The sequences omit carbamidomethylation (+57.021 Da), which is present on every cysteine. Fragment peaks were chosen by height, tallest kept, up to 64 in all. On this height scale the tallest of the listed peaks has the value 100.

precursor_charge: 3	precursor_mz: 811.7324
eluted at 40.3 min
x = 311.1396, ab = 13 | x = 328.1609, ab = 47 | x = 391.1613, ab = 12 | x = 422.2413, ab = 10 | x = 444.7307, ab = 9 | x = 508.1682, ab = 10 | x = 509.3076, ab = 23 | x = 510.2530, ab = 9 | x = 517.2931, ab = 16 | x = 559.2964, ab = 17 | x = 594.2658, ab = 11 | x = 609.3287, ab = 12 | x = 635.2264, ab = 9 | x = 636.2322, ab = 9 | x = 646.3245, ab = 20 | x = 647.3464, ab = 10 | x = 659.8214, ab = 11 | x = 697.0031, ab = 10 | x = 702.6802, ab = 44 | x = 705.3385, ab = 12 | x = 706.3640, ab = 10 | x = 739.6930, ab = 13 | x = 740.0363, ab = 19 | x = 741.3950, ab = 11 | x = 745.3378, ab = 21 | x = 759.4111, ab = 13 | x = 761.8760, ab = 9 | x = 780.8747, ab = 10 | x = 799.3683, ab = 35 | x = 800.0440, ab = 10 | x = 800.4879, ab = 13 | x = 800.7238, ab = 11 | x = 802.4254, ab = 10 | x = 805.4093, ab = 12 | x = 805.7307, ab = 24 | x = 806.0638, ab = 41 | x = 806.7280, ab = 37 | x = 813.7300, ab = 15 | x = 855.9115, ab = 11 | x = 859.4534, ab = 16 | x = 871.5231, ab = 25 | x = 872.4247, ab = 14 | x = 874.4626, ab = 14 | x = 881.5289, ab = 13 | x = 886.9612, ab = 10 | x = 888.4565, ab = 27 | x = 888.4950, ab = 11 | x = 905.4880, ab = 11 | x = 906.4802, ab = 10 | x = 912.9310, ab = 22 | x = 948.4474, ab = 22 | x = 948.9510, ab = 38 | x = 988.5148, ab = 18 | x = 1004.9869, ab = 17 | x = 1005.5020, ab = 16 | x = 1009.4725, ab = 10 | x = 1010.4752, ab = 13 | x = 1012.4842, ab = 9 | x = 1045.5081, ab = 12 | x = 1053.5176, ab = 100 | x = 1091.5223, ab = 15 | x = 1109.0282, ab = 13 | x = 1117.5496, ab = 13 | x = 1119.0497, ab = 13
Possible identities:
1. QAQPIANISYQEAMELSHFGAK, 99%
PTMs: none; Theoretical neutral mass: 2432.1794 Da; Mass error: -1.7 ppm; Share of listed intensity explained: 54%; Bond coverage: 13 of 21; Precursor neutral mass: 2432.175 Da
Fragment annotation:
* 311.1396 = b3-NH3
* 328.1609 = b3
* 422.2413 = y4
* 444.7307 = y8++
* 509.3076 = internal-PIANI
* 510.2530 = y9++
* 559.2964 = y5
* 609.3287 = b6
* 646.3245 = y6
* 702.6802 = y19+++
* 741.3950 = y7-H2O
* 759.4111 = y7
* 799.3683 = y14++
* 805.7307 = precursor-H2O+++
* 806.0638 = precursor-NH3+++
* 855.9115 = y15++
* 888.4565 = y8
* 905.4880 = b9-H2O
* 912.9310 = y16++
* 948.4474 = y17++
* 948.9510 = y17++ 13C
* 1004.9869 = y18++
* 1053.5176 = y19++
* 1109.0282 = y20-NH3++
* 1117.5496 = y20++

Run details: Sample source (organism): Flavobacterium sp. F52. Experimental condition: strain: DSM2064 (UW101); material: whole cells; medium: minimal A medium with xyloglucan. The digestion used trypsin. MS used: Orbitrap Fusion.